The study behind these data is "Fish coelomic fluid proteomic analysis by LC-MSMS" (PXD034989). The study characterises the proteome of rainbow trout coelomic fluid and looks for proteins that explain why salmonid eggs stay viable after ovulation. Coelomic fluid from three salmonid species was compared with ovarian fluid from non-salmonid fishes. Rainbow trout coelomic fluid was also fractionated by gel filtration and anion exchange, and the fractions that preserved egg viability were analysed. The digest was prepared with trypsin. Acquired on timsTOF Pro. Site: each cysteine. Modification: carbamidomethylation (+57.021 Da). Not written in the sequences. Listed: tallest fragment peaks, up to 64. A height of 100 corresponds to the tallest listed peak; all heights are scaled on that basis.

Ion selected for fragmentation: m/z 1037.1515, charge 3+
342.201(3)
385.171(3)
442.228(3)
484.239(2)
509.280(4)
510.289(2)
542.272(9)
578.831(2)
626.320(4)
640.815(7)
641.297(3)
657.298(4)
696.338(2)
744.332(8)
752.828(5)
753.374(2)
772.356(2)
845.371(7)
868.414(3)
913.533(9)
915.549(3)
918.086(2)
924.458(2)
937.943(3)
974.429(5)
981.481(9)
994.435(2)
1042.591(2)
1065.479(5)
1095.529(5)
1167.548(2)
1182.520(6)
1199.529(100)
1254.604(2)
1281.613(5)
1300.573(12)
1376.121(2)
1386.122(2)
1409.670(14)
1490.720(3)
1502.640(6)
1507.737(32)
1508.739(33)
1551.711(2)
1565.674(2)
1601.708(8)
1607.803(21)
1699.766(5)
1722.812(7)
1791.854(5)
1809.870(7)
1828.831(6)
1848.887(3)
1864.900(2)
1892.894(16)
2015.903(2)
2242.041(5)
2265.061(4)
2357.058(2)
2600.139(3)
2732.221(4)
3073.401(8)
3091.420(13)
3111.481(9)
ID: LDLPADQDLGGWQVVDSTPQETSDGYFR - firm
Precursor mass error: +0.5 ppm
Explained intensity: 68%
Measured neutral mass: 3108.433 Da
Order not fixed by the main ion series: L1-L3, P4-A5, D6-Q7, P19-Q20, G25-R28
Fragment annotation: 542.272 y4, 657.298 y5, 744.332 y6, 845.371 y7, 974.429 y8, 1199.529 y10, 1300.573 y11, 1502.640 y13, 1601.708 y14, 1828.831 y16, 2242.041 y20, 2357.058 y21, 2600.139 y23, 342.201 b3, 510.289 b5, 753.374 b7, 868.414 b8, 981.481 b9, 1095.529 b11, 1281.613 b12, 1409.670 b13, 1508.739 b14, 1607.803 b15, 1722.812 b16, 1809.870 b17, 2265.061 b21, 1182.520 y10-NH3, 1376.121 y25-NH3++, 1490.720 b14-H2O, 1791.854 b17-H2O, 1892.894 b18-H2O, 442.228 internal QVVD